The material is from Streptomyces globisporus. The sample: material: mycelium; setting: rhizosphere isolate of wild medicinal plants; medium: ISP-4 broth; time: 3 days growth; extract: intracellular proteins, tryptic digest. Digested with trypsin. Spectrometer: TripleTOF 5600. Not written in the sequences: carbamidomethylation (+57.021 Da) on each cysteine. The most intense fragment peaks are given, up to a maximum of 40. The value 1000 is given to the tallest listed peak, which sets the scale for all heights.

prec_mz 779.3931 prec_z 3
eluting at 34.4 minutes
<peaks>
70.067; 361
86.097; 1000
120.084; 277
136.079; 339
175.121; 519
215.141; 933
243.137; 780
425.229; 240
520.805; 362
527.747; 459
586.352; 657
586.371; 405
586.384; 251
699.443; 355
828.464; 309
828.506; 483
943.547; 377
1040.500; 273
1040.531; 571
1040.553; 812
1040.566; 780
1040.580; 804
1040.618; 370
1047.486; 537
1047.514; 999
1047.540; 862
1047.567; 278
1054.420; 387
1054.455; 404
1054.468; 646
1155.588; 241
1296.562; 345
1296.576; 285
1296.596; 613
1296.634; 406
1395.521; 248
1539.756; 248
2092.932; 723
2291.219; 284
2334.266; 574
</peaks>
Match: LEPQRGWEANDPDELAQVLR, 90%
Monoisotopic mass: 2335.1557 Da | Precursor mass error: +0.8 ppm | Explained intensity: 39% | Backbone bonds with an ion: 7 of 19 | Measured neutral mass: 2335.157 Da
Peak labels: immonium L/I (86.097); y18++ (1047.514); a2 (215.141); y9 (1040.580); b2 (243.137); b11 (1296.596); y1 (175.121); y7 (828.506); y5 (586.371); immonium P (70.067); y6 (699.443); y10 (1155.588); b7-H2O++ (425.229)